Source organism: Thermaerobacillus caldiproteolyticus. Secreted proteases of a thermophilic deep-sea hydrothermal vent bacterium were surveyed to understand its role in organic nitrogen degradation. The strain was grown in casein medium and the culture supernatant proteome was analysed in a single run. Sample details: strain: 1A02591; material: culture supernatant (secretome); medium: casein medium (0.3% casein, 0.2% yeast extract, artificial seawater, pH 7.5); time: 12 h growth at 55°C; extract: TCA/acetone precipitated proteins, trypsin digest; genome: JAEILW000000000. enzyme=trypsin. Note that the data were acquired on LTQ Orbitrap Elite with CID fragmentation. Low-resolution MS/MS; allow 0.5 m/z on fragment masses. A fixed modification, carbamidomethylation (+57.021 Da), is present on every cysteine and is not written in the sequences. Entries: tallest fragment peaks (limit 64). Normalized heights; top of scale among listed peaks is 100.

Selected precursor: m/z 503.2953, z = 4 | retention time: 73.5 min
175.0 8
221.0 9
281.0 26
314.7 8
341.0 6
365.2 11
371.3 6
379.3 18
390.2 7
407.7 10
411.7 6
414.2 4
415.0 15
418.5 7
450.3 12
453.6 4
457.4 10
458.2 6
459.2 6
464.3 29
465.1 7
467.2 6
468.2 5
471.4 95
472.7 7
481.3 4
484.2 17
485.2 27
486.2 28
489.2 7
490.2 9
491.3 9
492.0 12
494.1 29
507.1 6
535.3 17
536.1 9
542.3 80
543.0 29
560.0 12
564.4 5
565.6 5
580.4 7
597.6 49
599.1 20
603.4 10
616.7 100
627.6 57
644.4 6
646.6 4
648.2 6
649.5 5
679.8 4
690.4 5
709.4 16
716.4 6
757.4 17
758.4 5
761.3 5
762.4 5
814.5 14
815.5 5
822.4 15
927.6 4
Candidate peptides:
  YGLRPGIGLAAPQINVSKR (prob. 0.99)
Calculated monoisotopic mass: 2009.1534 Da | Share of listed intensity explained: 60% | Taxon: Thermaerobacillus caldiproteolyticus | Precursor neutral mass: 2009.152 Da | Order not fixed by the main ion series: P5-G6, P12-Q13, S17-K18
Interpreted peaks: [(175.0, "y1"), (390.2, "y3"), (489.2, "y4"), (603.4, "y5"), (716.4, "y6"), (471.4, "y8^2+"), (507.1, "y9^2+"), (542.3, "y10^2+"), (599.1, "y11^2+"), (627.6, "y12^2+"), (560.0, "y16^3+"), (597.6, "y17^3+"), (616.7, "y18^3+"), (221.0, "b2"), (490.2, "b4"), (644.4, "b6"), (757.4, "b7"), (379.3, "b7^2+"), (814.5, "b8"), (407.7, "b8^2+"), (927.6, "b9"), (464.3, "b9^2+"), (535.3, "b11^2+"), (758.4, "b7 iso1"), (815.5, "b8 iso1")]